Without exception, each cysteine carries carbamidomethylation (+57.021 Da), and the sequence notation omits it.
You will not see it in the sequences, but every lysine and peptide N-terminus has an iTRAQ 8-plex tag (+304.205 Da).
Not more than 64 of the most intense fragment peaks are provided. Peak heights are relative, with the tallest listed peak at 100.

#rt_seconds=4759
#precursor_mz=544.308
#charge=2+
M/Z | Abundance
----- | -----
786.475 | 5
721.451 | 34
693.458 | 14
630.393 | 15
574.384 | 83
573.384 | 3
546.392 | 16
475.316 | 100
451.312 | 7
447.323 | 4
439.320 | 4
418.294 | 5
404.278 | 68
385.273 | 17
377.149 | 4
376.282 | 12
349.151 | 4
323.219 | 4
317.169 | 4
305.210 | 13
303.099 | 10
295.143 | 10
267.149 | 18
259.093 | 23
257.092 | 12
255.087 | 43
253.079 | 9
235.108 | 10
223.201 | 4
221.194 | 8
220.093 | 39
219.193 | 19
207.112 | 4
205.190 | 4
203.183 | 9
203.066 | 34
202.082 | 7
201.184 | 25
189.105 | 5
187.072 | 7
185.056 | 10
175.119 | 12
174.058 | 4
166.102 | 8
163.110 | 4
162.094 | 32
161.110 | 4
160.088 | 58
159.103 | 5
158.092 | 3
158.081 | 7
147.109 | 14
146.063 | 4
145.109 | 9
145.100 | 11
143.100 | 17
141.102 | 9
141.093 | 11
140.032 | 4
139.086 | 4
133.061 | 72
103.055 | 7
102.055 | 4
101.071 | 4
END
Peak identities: 133.061 = y1 | 202.082 = y2-H2O | 203.066 = y2-NH3 | 207.112 = internal FS-CO | 220.093 = y2 | 235.108 = internal FS | 267.149 = internal FF-CO | 295.143 = internal FF | 305.210 = tag ion | 349.151 = y3-H2O | 376.282 = a1 | 404.278 = b1 | 447.323 = a2 | 475.316 = b2 | 546.392 = a3 | 574.384 = b3 | 693.458 = a4 | 721.451 = b4
Match: VAVFFSN, 98%
Molecular formula: C45[13C]7H78N11[15N]O13; Explained intensity: 53%; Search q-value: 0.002; Specificity: one end was not made by the enzyme; Order not fixed by the main ion series: none

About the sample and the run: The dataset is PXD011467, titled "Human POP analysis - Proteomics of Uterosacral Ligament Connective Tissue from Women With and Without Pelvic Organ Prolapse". The sample was obtained from Homo sapiens. Sample details: material: uterosacral ligament connective tissue. Cleavage enzyme: trypsin. Note that the instrument was Q Exactive.